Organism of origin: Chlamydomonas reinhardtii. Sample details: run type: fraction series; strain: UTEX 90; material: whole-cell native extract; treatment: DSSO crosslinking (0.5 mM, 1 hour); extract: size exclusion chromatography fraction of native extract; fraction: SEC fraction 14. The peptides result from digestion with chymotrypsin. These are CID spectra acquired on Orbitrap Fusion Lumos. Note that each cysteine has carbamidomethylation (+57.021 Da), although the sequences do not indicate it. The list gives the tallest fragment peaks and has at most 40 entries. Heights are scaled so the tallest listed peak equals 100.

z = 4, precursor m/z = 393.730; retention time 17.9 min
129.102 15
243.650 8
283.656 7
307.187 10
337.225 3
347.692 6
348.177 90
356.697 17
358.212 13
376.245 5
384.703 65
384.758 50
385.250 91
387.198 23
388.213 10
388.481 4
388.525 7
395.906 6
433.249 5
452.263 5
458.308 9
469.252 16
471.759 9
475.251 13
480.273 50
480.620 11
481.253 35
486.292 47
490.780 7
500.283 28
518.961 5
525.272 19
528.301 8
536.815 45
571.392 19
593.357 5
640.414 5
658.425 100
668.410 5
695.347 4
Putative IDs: {"RTEIIIRATRTQN": 0.90}
Elemental formula: C65H118N24O21
Monoisotopic mass: 1570.8903 Da
Explained intensity: 24%
Bond coverage: 4 of 12
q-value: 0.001
Source protein: 40S ribosomal protein S3 (CHLRE_02g102250v5, A0A2K3E2C7)
Position in protein: 2-14
Taxon: Chlamydomonas reinhardtii
Measured neutral mass: 1570.891 Da
Termini: one end was not made by the enzyme
Order not shown by the fragments: R1-E3, I6-Q12
Peak assignments: b5^2 = 307.187, y9^3 = 358.212, b3 = 387.198, y10^3 = 395.906, y8-NH3^2 = 471.759, y8^2 = 480.273, b12^3 = 480.620, b4 = 500.283, y9-NH3^2 = 528.301, y9^2 = 536.815, y10^2 = 593.357